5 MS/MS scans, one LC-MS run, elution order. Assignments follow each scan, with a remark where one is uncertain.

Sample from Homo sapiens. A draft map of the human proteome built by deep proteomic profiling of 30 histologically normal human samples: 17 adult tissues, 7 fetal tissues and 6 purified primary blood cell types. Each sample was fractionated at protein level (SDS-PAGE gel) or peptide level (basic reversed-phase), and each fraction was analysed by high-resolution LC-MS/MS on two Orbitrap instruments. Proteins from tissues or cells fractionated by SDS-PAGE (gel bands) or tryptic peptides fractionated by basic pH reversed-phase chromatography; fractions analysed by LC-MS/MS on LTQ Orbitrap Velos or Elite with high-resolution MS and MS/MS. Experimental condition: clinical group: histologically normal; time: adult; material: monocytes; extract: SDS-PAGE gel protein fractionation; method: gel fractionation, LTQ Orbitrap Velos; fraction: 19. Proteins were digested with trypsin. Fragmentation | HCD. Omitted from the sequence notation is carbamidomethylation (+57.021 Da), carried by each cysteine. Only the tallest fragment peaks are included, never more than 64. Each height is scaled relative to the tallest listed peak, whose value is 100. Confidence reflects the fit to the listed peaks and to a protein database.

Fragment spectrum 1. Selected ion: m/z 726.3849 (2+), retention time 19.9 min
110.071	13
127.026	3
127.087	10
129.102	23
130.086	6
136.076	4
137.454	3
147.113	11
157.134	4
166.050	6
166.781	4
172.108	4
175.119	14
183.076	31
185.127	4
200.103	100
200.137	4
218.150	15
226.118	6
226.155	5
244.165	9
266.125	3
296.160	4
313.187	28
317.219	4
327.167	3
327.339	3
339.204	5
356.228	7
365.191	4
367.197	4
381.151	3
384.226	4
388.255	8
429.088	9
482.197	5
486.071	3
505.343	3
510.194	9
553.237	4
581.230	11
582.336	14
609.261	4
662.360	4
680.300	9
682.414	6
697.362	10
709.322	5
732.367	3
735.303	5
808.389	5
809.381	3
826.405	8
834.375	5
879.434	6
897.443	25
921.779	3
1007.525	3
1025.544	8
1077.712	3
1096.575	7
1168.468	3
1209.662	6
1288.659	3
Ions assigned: 147.11 y1 +K, 218.15 y2 +A, 317.22 y3 +V, 388.26 y4 +A, 582.34 y6 +GH, 697.36 y7 +D, 826.41 y8 +E, 897.44 y9 +A, 1025.54 y10 +K, 1096.58 y11 +A, 1209.66 y12 +L, 129.10 y1-18, 130.09 y1-17, 200.14 y2-18, 808.39 y8-18, 809.38 y8-17, 879.43 y9-18, 1007.53 y10-18, 266.13 int(GHA), 313.19 int(QLA), 365.19 int(GHAV), 381.15 int(DGHA), 110.07 imm H
Match: [Carbamyl]-AQLAKAEDGHAVAK
Match probability: 0.98
Modifications: carbamylation on the N-terminus
Residues the ladder does not order: A1-Q2, G9-H10

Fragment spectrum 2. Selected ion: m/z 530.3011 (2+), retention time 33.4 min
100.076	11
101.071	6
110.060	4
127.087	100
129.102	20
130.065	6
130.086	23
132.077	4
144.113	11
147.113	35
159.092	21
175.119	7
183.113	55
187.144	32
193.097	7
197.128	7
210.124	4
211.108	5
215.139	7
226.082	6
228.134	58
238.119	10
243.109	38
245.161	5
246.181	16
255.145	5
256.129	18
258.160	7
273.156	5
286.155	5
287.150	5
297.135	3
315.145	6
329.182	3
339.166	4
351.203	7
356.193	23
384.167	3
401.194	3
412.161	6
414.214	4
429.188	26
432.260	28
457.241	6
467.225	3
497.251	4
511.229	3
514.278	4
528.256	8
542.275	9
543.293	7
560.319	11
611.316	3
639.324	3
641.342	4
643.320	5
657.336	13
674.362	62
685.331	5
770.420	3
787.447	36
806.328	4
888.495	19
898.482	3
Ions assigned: 147.11 y1 +K, 246.18 y2 +V, 432.26 y3 +W, 560.32 y4 +Q, 674.36 y5 +N, 787.45 y6 +I, 888.50 y7 +T, 273.16 b2 +[Carbamyl]-KT, 129.10 y1-18, 130.09 y1-17, 543.29 y4-17, 657.34 y5-17, 770.42 y6-17, 255.15 b2-18, 256.13 b2-17, 611.32 b5-17, 144.11 a1, 245.16 a2, 329.18 int(TIN), 356.19 int(INQ), 414.21 int(QWV), 429.19 int(NQW), 457.24 int(TINQ), 528.26 int(NQWV), 542.28 int(INQW), 101.07 imm Q, 159.09 imm W
Match: [Carbamyl]-KTINQWVK
Match probability: 0.98
Modifications: carbamylation on the N-terminus
Residues the ladder does not order: none

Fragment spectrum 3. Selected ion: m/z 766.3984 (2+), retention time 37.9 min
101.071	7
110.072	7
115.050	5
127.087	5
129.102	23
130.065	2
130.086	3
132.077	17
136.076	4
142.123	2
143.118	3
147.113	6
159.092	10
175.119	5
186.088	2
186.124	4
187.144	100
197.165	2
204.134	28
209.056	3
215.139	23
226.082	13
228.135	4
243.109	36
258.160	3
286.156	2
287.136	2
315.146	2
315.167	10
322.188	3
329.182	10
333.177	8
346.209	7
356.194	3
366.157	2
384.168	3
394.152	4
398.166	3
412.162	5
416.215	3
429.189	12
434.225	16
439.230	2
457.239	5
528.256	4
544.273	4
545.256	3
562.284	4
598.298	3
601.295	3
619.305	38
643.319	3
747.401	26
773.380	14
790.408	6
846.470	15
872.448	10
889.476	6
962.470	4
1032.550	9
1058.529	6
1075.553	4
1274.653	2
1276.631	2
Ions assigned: 147.11 y1 +K, 204.13 y2 +G, 333.18 y3 +E, 434.23 y4 +T, 562.28 y5 +Q, 619.31 y6 +G, 790.41 y7 +K[Carbamyl], 889.48 y8 +V, 1075.55 y9 +W, 215.14 b2 +TI, 329.18 b3 +N, 457.24 b4 +Q, 643.32 b5 +W, 129.10 y1-18, 130.09 y1-17, 186.12 y2-18, 315.17 y3-18, 416.22 y4-18, 544.27 y5-18, 545.26 y5-17, 601.30 y6-18, 773.38 y7-17, 872.45 y8-17, 1058.53 y9-17, 439.23 b4-18, 187.14 a2, 186.09 int(GQ), 228.14 int(IN), 243.11 int(NQ), 258.16 int(WV-28), 286.16 int(WV), 287.14 int(GQT), 315.15 int(QW), 356.19 int(INQ), 429.19 int(NQW), 528.26 int(NQWV), 101.07 imm Q, 159.09 imm W
Match: TINQWVK[Carbamyl]GQTEGK
Match probability: 0.99
Modifications: carbamylation on K7
Residues the ladder does not order: T1-I2

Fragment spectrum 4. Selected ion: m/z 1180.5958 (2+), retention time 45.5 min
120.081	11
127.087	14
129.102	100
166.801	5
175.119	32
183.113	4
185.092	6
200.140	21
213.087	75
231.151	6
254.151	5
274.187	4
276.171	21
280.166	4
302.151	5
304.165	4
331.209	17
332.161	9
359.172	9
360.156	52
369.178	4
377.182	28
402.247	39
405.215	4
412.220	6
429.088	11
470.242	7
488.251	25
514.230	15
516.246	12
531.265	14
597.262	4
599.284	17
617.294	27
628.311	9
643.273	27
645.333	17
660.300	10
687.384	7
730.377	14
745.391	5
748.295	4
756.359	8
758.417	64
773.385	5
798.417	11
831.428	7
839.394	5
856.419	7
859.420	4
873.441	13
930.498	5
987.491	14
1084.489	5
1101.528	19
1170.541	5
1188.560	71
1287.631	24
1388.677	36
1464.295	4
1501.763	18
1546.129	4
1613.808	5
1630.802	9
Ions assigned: 175.12 y1 +R, 274.19 y2 +V, 331.21 y3 +G, 402.25 y4 +A, 645.33 y6 +NE, 758.42 y7 +I, 873.44 y8 +D, 987.49 y9 +N, 1101.53 y10 +N, 1188.56 y11 +S, 1287.63 y12 +V, 1388.68 y13 +T, 1501.76 y14 +L, 1630.80 y15 +E, 200.14 b2 +AK, 412.22 b4 +PD, 628.31 y6-17, 856.42 y8-17, 1170.54 y11-18, 183.11 b2-17, 280.17 b3-17, 185.09 int(PD-28), 213.09 int(PD), 360.16 int(PDF), 488.25 int(KPDF), 660.30 int(PDFK[Carbamyl]E), 773.39 int(PDFK[Carbamyl]EL), 120.08 imm F
Match: AKPDFK[Carbamyl]ELTVSNNDINEAGVR
Match probability: 0.70
Other contenders: [Carbamyl]-AKPDFKELTVSNNDINEAGVR 0.25

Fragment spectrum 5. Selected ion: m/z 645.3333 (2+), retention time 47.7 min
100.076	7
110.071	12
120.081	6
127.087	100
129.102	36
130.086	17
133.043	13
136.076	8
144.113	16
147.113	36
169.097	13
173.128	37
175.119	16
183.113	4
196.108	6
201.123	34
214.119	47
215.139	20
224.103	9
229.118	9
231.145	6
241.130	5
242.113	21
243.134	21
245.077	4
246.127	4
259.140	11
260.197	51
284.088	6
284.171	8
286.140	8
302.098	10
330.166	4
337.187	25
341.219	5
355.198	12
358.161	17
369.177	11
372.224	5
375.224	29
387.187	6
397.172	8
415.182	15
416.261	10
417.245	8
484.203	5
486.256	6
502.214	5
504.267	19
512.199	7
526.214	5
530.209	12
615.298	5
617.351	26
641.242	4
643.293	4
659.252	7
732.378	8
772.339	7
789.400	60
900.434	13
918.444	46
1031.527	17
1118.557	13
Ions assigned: 147.11 y1 +K, 260.20 y2 +L, 375.22 y3 +D, 504.27 y4 +E, 617.35 y5 +L, 732.38 y6 +D, 789.40 y7 +G, 918.44 y8 +E, 1031.53 y9 +L, 1118.56 y10 +S, 259.14 b2 +[Carbamyl]-KS, 372.22 b3 +L, 129.10 y1-18, 130.09 y1-17, 486.26 y4-18, 900.43 y8-18, 241.13 b2-18, 242.11 b2-17, 355.20 b3-17, 144.11 a1, 231.15 a2, 173.13 int(SL-28), 183.11 int(SL-18), 201.12 int(SL), 215.14 int(LE-28), 229.12 int(DL), 243.13 int(LE), 245.08 int(ED), 284.09 int(EGD-18), 286.14 int(GDL), 302.10 int(EGD), 330.17 int(SLE), 358.16 int(DLE), 387.19 int(SLEG), 415.18 int(LEGD)
Match: [Carbamyl]-KSLEGDLEDLK
Match probability: 0.99
Modifications: carbamylation on the N-terminus
Residues the ladder does not order: none